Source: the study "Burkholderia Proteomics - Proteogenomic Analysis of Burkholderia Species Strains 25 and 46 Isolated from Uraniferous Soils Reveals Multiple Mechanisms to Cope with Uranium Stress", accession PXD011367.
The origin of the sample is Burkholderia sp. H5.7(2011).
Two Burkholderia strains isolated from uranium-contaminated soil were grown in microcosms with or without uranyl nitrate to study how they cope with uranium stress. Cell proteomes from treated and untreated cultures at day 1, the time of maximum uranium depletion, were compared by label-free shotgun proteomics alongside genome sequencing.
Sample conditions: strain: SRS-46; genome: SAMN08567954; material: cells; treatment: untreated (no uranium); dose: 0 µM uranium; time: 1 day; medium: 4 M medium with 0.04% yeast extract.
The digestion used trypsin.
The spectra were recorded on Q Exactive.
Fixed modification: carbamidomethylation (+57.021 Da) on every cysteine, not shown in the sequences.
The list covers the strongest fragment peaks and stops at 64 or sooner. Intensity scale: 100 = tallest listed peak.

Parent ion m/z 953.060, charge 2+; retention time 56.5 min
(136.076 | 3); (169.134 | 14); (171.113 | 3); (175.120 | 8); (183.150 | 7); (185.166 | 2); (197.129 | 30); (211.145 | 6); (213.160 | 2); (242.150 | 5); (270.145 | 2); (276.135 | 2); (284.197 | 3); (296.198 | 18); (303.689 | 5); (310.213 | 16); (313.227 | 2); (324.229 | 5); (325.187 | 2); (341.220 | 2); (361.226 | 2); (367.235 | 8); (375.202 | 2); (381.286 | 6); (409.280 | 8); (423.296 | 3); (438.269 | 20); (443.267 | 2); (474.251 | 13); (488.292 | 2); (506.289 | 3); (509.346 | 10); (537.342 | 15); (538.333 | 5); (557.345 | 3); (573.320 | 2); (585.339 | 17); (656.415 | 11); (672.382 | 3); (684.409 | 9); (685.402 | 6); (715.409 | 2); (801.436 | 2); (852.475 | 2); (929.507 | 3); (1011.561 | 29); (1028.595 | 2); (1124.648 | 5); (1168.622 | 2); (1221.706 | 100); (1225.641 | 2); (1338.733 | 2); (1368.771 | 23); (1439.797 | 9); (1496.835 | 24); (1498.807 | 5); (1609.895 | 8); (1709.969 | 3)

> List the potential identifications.
  VPVLGAFPLPIEVVPMAR - 0.99

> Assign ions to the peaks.
1221.71 y11
197.13 b2
1011.56 y9
1496.84 y14
1368.77 y12
438.27 internal-PVLGA
296.20 b3
585.34 internal-PVLGAF
310.21 internal-PVL
537.34 b6
169.13 a2
474.25 y4
656.42 a7
509.35 a6
684.41 b7
1439.80 y13
175.12 y1
367.24 internal-PVLG
409.28 b4
183.15 internal-PL-CO
211.15 internal-PL
381.29 a4
242.15 internal-LGA
324.23 internal-LPI
1124.65 y10
672.38 y6
171.11 internal-LG
506.29 y9^2
341.22 internal-VLGA
573.32 y5
185.17 internal-VL-CO
801.44 y7
276.14 internal-GAF
213.16 internal-VL

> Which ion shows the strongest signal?
What appears at m/z 1221.706 is y11, namely the last 11 residues (PLPIEVVPMAR), charge 1+.

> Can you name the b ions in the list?
b2, b3, b4, b6 and b7.